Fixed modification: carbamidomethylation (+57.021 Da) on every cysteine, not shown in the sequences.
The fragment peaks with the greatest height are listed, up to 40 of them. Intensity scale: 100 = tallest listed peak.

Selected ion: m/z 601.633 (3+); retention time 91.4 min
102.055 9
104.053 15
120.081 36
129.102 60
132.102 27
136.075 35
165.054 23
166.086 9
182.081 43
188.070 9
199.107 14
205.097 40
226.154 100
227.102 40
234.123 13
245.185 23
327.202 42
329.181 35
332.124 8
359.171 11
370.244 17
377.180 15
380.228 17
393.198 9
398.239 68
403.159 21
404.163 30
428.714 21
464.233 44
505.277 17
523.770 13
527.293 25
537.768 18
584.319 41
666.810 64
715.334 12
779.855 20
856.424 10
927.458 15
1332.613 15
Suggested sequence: MVRGGHFAAFEEPELL (near certain)
Modifications: none
Formula: C82H123N21O23S
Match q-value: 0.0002
From protein: Epoxide hydrolase 1 (EPHX1, P07099)
Residues: 426-441
Organism: Homo sapiens
Ion assignments: {"immonium E": 102.055, "immonium M": 104.053, "immonium F": 120.081, "y1+": 132.102, "y2+": 245.185, "b7++": 393.198, "b8++": 428.714, "b9++": 464.233, "b10++": 537.768, "b12++": 666.810, "b13++": 715.334, "b14++": 779.855, "b8+": 856.424, "b9+": 927.458, "b12+": 1332.613}

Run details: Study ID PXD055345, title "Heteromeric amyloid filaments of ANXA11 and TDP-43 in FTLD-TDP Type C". organism=Homo sapiens. Sample conditions: material: prefrontal cortex, sarkosyl-insoluble filament extract; clinical group: FTLD-TDP type C; extract: sarkosyl-insoluble, chymotrypsin digest; fraction: 4. Protein digestion was performed with chymotrypsin. These are HCD spectra acquired on Q Exactive Plus.